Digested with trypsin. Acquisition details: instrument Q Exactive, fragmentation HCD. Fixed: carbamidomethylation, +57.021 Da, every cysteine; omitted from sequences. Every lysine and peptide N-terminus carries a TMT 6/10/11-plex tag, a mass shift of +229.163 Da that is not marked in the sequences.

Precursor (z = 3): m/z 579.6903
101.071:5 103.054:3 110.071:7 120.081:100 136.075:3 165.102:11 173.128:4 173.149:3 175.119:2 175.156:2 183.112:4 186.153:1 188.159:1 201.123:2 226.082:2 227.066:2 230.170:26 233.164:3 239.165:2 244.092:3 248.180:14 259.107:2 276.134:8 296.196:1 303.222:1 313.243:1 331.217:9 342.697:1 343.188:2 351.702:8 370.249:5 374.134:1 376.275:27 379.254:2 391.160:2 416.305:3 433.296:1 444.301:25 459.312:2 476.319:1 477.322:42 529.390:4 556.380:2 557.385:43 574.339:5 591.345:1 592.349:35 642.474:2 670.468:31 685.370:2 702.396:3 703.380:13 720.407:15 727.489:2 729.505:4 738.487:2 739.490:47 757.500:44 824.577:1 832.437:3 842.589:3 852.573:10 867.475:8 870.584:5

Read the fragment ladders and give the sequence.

The precursor ion (m/z 579.6903, charge 3+) has a neutral mass of 1736.049 Da.

In the y series, reading runs from the C-terminus and begins at water plus a proton (19.018):
y1 376.275: +357.257 = K(+229.16)
y2 477.322: +101.047 = T
y3 592.349: +115.027 = D
y4 720.407: +128.058 = Q
y5 867.475: +147.068 = F
Delta (MH+ - last y): 869.58 = a gap, left open

b ladder from the N-terminus, baseline proton = 1.007:
b1 331.217: +330.210 = T with the terminal +229.16
b2 444.301: +113.084 = L/I
b3 557.385: +113.084 = L/I
b4 670.468: +113.083 = L/I
b5 757.500: +87.032 = S
b6 870.584: +113.084 = L/I

Match: TLLLSIFQDTK, calculated mass 1736.049 Da. Note that the steps do not separate L from I.

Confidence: 0.99
Matched peaks: 376.275 -> y1, 477.322 -> y2, 239.165 -> y2++, 592.349 -> y3, 720.407 -> y4, 867.475 -> y5, 331.217 -> b1, 444.301 -> b2, 557.385 -> b3, 670.468 -> b4, 757.500 -> b5, 870.584 -> b6, 459.312 -> y2-H2O, 574.339 -> y3-H2O, 702.396 -> y4-H2O, 703.380 -> y4-NH3, 351.702 -> y4-H2O++, 739.490 -> b5-H2O, 852.573 -> b6-H2O, 303.222 -> a1, 416.305 -> a2, 529.390 -> a3, 642.474 -> a4, 729.505 -> a5, 842.589 -> a6, 173.128 -> int(LS-CO), 183.112 -> int(LS-H2O), 201.123 -> int(LS), 244.092 -> int(QD), 276.134 -> int(FQ), 391.160 -> int(FQD), 101.071 -> immonium Q, 120.081 -> immonium F, 230.170 -> tag ion